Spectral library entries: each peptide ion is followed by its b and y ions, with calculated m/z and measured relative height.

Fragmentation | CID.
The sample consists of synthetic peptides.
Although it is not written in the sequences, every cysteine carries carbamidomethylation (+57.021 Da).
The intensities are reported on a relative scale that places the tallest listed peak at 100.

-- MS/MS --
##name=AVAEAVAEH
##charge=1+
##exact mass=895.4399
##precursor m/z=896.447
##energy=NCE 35
285.119 <5%> [y_2]
356.156 <45%> [y_3]
371.193 <20%> [b_4]
442.230 <42%> [b_5]
455.225 <23%> [y_4]
526.262 <38%> [y_5]
541.298 <60%> [b_6]
612.335 <64%> [b_7]
655.305 <17%> [y_6]
726.342 <34%> [y_7]
741.378 <100%> [b_8]

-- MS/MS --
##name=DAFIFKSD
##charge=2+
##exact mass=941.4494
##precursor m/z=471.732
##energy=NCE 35
187.071 <17%> [b_2]
221.077 <8%> [y_2]
334.140 <58%> [b_3]
349.172 <10%> [y_3]
378.700 <51%> [y_6++]
414.219 <2%> [y_7++]
447.224 <56%> [b_4]
496.240 <100%> [y_4]
594.292 <10%> [b_5]
609.324 <81%> [y_5]
722.387 <7%> [b_6]
756.393 <44%> [y_6]
809.419 <5%> [b_7]

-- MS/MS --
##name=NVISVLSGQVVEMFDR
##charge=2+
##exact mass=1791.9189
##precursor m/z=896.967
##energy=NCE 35
327.203 <7%> [b_3]
414.235 <4%> [b_4]
437.214 <9%> [y_3]
512.250 <9%> [y_8++]
513.303 <18%> [b_5]
568.255 <18%> [y_4]
584.277 <2%> [y_10++]
626.387 <15%> [b_6]
640.819 <7%> [y_11++]
690.353 <13%> [y_12++]
697.297 <20%> [y_5]
713.419 <11%> [b_7]
733.869 <7%> [y_13++]
770.441 <16%> [b_8]
790.411 <64%> [y_14++]
796.366 <25%> [y_6]
839.945 <7%> [y_15++]
997.568 <15%> [b_10]
1023.493 <11%> [y_8]
1080.514 <47%> [y_9]
1096.636 <15%> [b_11]
1167.546 <64%> [y_10]
1225.679 <9%> [b_12]
1280.630 <100%> [y_11]
1356.719 <7%> [b_13]
1379.699 <15%> [y_12]
1466.731 <20%> [y_13]
1503.788 <5%> [b_14]
1579.815 <4%> [y_14]
1618.815 <5%> [b_15]

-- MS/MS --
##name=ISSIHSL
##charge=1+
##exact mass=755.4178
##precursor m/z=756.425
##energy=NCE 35
356.193 <48%> [y_3]
401.239 <3%> [b_4]
469.277 <7%> [y_4]
538.298 <100%> [b_5]
556.309 <17%> [y_5]
625.330 <80%> [b_6]
643.341 <14%> [y_6]

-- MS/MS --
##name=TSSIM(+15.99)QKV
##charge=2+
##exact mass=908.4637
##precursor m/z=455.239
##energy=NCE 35
189.087 <23%> [b_2]
246.181 <7%> [y_2]
276.119 <3%> [b_3]
361.199 <13%> [y_6++]
374.240 <9%> [y_3]
389.203 <3%> [b_4]
396.700 <100%> [b_7++]
404.715 <10%> [y_7++]
521.275 <20%> [y_4]
536.238 <4%> [b_5]
634.359 <13%> [y_5]
664.297 <11%> [b_6]
721.391 <66%> [y_6]
792.392 <19%> [b_7]
808.423 <3%> [y_7]

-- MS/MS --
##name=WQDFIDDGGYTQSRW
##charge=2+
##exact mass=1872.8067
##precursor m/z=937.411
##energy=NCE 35
315.145 <10%> [b_2]
361.198 <5%> [y_2]
430.172 <11%> [b_3]
448.230 <20%> [y_3]
449.214 <3%> [y_7++]
576.289 <18%> [y_4]
577.241 <11%> [b_4]
677.337 <45%> [y_5]
690.325 <11%> [b_5]
722.828 <1%> [y_12++]
780.342 <2%> [y_13++]
805.352 <15%> [b_6]
835.366 <20%> [b_14++]
840.400 <15%> [y_6]
844.371 <4%> [y_14++]
897.421 <17%> [y_7]
920.378 <29%> [b_7]
954.443 <62%> [y_8]
977.400 <2%> [b_8]
1034.421 <4%> [b_9]
1069.470 <47%> [y_9]
1184.497 <100%> [y_10]
1197.485 <11%> [b_10]
1297.581 <36%> [y_11]
1298.532 <17%> [b_11]
1426.591 <11%> [b_12]
1444.649 <20%> [y_12]
1513.623 <2%> [b_13]
1559.676 <52%> [y_13]

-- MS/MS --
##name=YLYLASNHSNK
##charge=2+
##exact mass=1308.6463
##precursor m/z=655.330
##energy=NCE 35
261.156 <4%> [y_2]
277.155 <30%> [b_2]
348.188 <14%> [y_3]
379.183 <3%> [y_7++]
435.725 <6%> [y_8++]
440.218 <44%> [b_3]
481.740 <1%> [b_8++]
485.247 <10%> [y_4]
517.257 <100%> [y_9++]
525.256 <13%> [b_9++]
553.302 <11%> [b_4]
573.799 <17%> [y_10++]
582.278 <5%> [b_10++]
599.290 <14%> [y_5]
624.339 <16%> [b_5]
686.322 <59%> [y_6]
711.371 <2%> [b_6]
757.359 <97%> [y_7]
825.414 <2%> [b_7]
870.443 <60%> [y_8]
962.473 <14%> [b_8]
1033.506 <61%> [y_9]
1049.505 <10%> [b_9]
1146.590 <1%> [y_10]
1163.548 <8%> [b_10]

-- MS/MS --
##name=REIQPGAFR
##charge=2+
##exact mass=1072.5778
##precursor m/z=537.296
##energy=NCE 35
175.119 <38%> [y_1]
225.627 <9%> [y_4++]
264.150 <1%> [b_4++]
312.677 <4%> [b_5++]
322.187 <7%> [y_2]
338.182 <2%> [y_6++]
341.188 <7%> [b_6++]
376.706 <11%> [b_7++]
393.224 <5%> [y_3]
394.724 <4%> [y_7++]
399.235 <100%> [b_3]
450.246 <13%> [y_4]
459.246 <5%> [y_8++]
527.294 <88%> [b_4]
547.299 <50%> [y_5]
624.346 <4%> [b_5]
675.357 <83%> [y_6]
681.368 <23%> [b_6]
752.405 <76%> [b_7]
788.441 <2%> [y_7]
899.473 <70%> [b_8]
917.484 <57%> [y_8]

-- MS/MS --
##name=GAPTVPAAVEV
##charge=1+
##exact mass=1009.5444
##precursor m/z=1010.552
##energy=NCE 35
426.235 <4%> [b_5]
585.324 <100%> [y_6]
594.325 <2%> [b_7]
665.362 <14%> [b_8]
684.393 <6%> [y_7]
764.430 <48%> [b_9]
882.493 <54%> [y_9]
893.473 <25%> [b_10]

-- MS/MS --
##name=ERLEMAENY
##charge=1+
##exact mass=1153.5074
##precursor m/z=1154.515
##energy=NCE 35
399.235 <3%> [b_3]
528.278 <21%> [b_4]
659.318 <6%> [b_5]
730.355 <19%> [b_6]
859.398 <61%> [b_7]
869.371 <1%> [y_7]
973.441 <47%> [b_8]
1025.472 <100%> [y_8]

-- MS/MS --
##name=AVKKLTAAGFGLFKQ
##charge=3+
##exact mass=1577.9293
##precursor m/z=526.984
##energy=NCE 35
171.113 <3%> [b_2]
275.171 <4%> [y_2]
356.739 <2%> [b_7++]
370.211 <8%> [y_6++]
392.258 <3%> [b_8++]
398.721 <2%> [y_7++]
420.769 <3%> [b_9++]
422.240 <16%> [y_3]
434.240 <2%> [y_8++]
469.758 <2%> [y_9++]
494.303 <19%> [b_10++]
520.282 <1%> [y_10++]
535.324 <6%> [y_4]
540.387 <2%> [b_5]
579.356 <13%> [b_12++]
592.345 <43%> [y_5]
640.872 <3%> [y_12++]
641.434 <6%> [b_6]
652.890 <18%> [b_13++]
704.919 <13%> [y_13++]
712.472 <6%> [b_7]
716.937 <100%> [b_14++]
739.414 <7%> [y_6]
783.509 <7%> [b_8]
796.435 <14%> [y_7]
840.530 <5%> [b_9]
867.472 <4%> [y_8]
987.599 <3%> [b_10]
1044.620 <1%> [b_11]
1157.704 <3%> [b_12]
1304.772 <1%> [b_13]

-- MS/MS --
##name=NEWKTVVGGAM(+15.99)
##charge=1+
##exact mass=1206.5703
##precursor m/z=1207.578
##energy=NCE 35
430.172 <16%> [b_3]
450.202 <3%> [y_5]
558.267 <4%> [b_4]
650.318 <8%> [y_7]
659.315 <14%> [b_5]
758.383 <39%> [b_6]
778.413 <10%> [y_8]
857.452 <90%> [b_7]
914.473 <21%> [b_8]
964.492 <49%> [y_9]
971.495 <30%> [b_9]
1042.532 <100%> [b_10]
1093.535 <4%> [y_10]

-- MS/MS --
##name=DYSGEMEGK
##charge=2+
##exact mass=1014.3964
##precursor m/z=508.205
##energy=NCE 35
204.134 <4%> [y_2]
232.612 <3%> [y_4++]
279.098 <32%> [b_2]
333.177 <3%> [y_3]
366.130 <11%> [b_3]
369.160 <2%> [y_7++]
450.692 <2%> [y_8++]
464.217 <6%> [y_4]
552.194 <4%> [b_5]
593.260 <2%> [y_5]
650.281 <21%> [y_6]
683.234 <2%> [b_6]
737.313 <100%> [y_7]
812.277 <4%> [b_7]

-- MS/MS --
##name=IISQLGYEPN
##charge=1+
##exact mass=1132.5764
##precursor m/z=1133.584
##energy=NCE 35
442.266 <2%> [b_4]
555.350 <3%> [b_5]
612.372 <2%> [b_6]
692.325 <6%> [y_6]
775.435 <15%> [b_7]
820.384 <2%> [y_7]
904.477 <100%> [b_8]
907.416 <6%> [y_8]
1001.530 <3%> [b_9]